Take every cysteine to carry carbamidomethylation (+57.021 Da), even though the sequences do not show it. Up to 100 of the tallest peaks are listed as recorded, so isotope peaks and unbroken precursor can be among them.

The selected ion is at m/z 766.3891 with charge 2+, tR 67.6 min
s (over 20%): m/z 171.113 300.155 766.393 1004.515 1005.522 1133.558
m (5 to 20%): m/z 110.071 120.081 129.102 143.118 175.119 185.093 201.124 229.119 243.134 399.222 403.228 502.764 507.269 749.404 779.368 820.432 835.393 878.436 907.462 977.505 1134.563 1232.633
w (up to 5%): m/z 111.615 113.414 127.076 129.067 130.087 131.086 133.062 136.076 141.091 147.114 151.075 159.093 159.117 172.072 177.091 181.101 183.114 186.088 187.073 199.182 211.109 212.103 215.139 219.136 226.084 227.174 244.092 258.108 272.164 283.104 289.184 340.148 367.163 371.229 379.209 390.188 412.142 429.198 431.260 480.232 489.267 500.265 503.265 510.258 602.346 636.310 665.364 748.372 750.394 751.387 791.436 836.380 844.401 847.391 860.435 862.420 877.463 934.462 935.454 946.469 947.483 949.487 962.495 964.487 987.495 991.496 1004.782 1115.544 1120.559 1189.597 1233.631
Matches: {"GLEVEPSALEQGFR": "near certain, 99%"}
Modifications: none
Formula: C67H106N18O23
Monoisotopic mass: 1530.7678 Da
Precursor mass error: -2.7 ppm
Protein match: Haloacid dehalogenase-like hydrolase domain-containing protein 3 (HDHD3, Q9BSH5)
Specificity: one end was not made by the enzyme
Residues the ladder does not order: G1-L2, A8-L9, G12-F13
Peaks accounted for: 120.081 Imm-F, 143.118 a2+, 171.113 b2+, 175.119 y1+, 185.093 internal PS, 186.088 internal QG, 201.124 internal EV-CO, 211.109 internal EV-H2O, 215.139 internal LE-CO, 229.119 internal EV, 243.134 internal LE, 258.108 internal EQ, 272.164 a3+, 300.155 b3+, 371.229 a4+, 379.209 y3+, 399.222 b4+, 502.764 y9++, 503.265 y9++ iso1, 507.269 y4+, 510.258 b5-H2O+, 636.310 y5+, 766.393 p++, 820.432 y7+, 907.462 y8+, 987.495 y9-NH3+, 1004.515 y9+, 1005.522 y9+ iso1, 1115.544 y10-H2O+, 1133.558 y10+, 1134.563 y10+ iso1, 1232.633 y11+, 1233.631 y11+ iso1

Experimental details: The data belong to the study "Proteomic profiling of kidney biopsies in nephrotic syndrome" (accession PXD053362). Sample from Homo sapiens. Experimental condition: material: laser-microdissected kidney biopsy tissue (FFPE); clinical group: idiopathic nephrotic syndrome. The proteins had been digested by trypsin. Recorded with HCD fragmentation (instrument: Orbitrap Exploris 480).